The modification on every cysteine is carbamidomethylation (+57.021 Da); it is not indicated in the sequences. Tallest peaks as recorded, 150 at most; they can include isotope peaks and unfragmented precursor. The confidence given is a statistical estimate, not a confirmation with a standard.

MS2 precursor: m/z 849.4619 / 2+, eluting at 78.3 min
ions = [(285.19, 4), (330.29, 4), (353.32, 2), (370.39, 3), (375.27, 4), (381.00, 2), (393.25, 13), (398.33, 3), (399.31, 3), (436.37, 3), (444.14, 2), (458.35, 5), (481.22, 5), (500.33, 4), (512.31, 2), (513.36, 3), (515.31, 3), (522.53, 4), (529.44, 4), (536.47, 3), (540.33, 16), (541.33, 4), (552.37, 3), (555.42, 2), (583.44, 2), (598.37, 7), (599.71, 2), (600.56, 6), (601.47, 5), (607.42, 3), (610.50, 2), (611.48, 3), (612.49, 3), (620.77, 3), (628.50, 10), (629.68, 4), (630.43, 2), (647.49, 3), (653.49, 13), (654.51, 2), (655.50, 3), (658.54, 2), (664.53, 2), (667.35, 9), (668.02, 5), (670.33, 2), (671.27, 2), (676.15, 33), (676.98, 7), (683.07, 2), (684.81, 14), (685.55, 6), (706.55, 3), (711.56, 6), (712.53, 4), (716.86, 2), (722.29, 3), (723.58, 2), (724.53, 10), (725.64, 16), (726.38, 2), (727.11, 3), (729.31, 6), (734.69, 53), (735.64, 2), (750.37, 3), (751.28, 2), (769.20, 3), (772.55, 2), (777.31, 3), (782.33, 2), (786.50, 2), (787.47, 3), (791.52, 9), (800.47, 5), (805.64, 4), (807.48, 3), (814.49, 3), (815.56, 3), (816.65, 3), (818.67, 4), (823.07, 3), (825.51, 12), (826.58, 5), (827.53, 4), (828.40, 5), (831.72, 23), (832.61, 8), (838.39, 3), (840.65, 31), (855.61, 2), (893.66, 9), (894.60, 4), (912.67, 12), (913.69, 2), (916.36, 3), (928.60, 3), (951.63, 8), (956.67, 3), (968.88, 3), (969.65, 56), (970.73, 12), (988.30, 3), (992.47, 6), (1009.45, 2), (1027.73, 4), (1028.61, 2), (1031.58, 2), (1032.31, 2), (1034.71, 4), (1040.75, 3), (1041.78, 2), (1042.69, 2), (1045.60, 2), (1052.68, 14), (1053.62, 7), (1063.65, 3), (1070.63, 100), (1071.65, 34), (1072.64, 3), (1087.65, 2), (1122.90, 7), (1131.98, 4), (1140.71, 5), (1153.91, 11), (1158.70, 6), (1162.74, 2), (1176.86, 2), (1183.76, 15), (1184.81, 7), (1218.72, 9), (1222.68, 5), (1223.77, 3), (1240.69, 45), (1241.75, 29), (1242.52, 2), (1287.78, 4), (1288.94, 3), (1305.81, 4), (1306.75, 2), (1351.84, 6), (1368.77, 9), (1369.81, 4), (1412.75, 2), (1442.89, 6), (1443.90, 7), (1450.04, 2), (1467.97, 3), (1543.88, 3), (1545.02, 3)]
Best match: VMVQGITGSTALFHTK(+8)
Conf.: 99%
Alternatives: none
Monoisotopic mass: 1696.9062 Da
Mass error: +1.8 ppm
Share of listed intensity explained: 63%
Cleavages seen: 14 of 15
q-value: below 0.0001
Taxon: Staphylococcus aureus
Residues whose order the peaks leave open: V1-M2
Fragment ions: {"330.29": "b3+", "375.27": "y3-H2O+", "393.25": "y3+", "458.35": "b4+", "515.31": "b5+", "540.33": "y4+", "541.33": "y4+ isotope", "610.50": "b6-H2O+", "611.48": "b6-NH3+", "628.50": "b6+", "629.68": "b6+ isotope", "653.49": "y5+", "654.51": "y5+ isotope", "676.15": "y13-H2O++", "706.55": "y6-H2O+", "711.56": "b7-H2O+", "724.53": "y6+", "725.64": "y14-H2O++", "734.69": "y14++", "786.50": "b8+", "825.51": "y7+", "826.58": "y7+ isotope", "840.65": "precursor-H2O++", "855.61": "b9-H2O+", "912.67": "y8+", "913.69": "y8+ isotope", "951.63": "y9-H2O+", "956.67": "b10-H2O+", "969.65": "y9+", "970.73": "y9+ isotope", "1045.60": "b11+", "1052.68": "y10-H2O+", "1070.63": "y10+", "1071.65": "y10+ isotope", "1140.71": "b12-H2O+", "1158.70": "b12+", "1183.76": "y11+", "1184.81": "y11+ isotope", "1240.69": "y12+", "1241.75": "y12+ isotope", "1287.78": "b13-H2O+", "1288.94": "b13-H2O+ isotope", "1305.81": "b13+", "1306.75": "b13+ isotope", "1351.84": "y13-NH3+", "1368.77": "y13+", "1369.81": "y13+ isotope", "1442.89": "b14+", "1443.90": "b14+ isotope", "1467.97": "y14+", "1543.88": "b15+", "1545.02": "b15+ isotope"}

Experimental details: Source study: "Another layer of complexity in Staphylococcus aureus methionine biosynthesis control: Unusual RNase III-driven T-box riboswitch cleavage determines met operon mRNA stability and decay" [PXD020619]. The sample is from Staphylococcus aureus subsp. aureus str. Newman. Protease: trypsin. The fragmentation method was CID. Expect fragment mass errors of up to 0.5 m/z.